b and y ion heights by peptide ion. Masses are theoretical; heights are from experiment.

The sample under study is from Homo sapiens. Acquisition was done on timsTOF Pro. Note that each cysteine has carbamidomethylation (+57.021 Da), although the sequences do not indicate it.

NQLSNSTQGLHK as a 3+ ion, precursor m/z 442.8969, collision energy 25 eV
284.172 549 y2
356.193 541 b3
397.256 708 y3
454.277 466 y4
486.249 999 y9^2
582.336 608 y5
683.383 366 y6
770.416 425 y7
971.490 291 y9

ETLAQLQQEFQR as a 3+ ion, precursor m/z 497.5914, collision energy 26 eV
344.182 847 b3
415.219 684 b4
418.206 999 y6^2
450.246 999 y3
543.277 771 b5
579.289 858 y4
656.361 706 b6
707.347 619 y5
784.420 977 b7
835.406 445 y6
948.490 532 y7
1147.585 195 y9

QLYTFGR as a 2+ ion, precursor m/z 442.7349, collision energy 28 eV
405.213 61 b3
480.257 805 y4
506.261 527 b4
643.320 999 y5
653.329 627 b5
756.404 244 y6

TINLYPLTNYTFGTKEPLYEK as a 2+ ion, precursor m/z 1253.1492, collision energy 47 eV
329.182 746 b3
442.266 819 b4
605.329 578 b5
649.356 361 y5
815.466 999 b7
906.493 253 y7
1007.541 481 y8
1064.562 445 y9

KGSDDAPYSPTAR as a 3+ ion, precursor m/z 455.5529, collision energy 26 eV
246.156 789 y2
266.148 668 y5^2
336.153 774 b7^2
347.204 683 y3
396.206 481 y7^2
431.725 668 y8^2
444.257 781 y4
503.210 639 b5
531.289 518 y5
574.247 999 b6
671.299 225 b7
694.352 601 y6
791.405 503 y7
834.363 428 b8

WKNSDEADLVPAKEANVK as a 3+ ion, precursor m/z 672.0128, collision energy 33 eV
246.181 867 y2
360.224 253 y3
416.185 425 b7^2
428.748 419 y8^2
431.261 454 y4
473.699 632 b8^2
478.282 614 y9^2
516.257 517 b4
560.304 505 y5
579.775 494 b10^2
631.283 390 b5
663.820 465 b12^2
688.399 356 y6
692.378 999 y13^2
759.436 138 y7
760.326 224 b6
792.389 258 b14^2
793.407 258 y15^2
850.429 471 y16^2
856.489 666 y8
884.929 562 b16^2
914.476 235 y17^2
946.390 270 b8
955.557 149 y9
1059.474 287 b9
1068.641 459 y10
1158.543 350 b10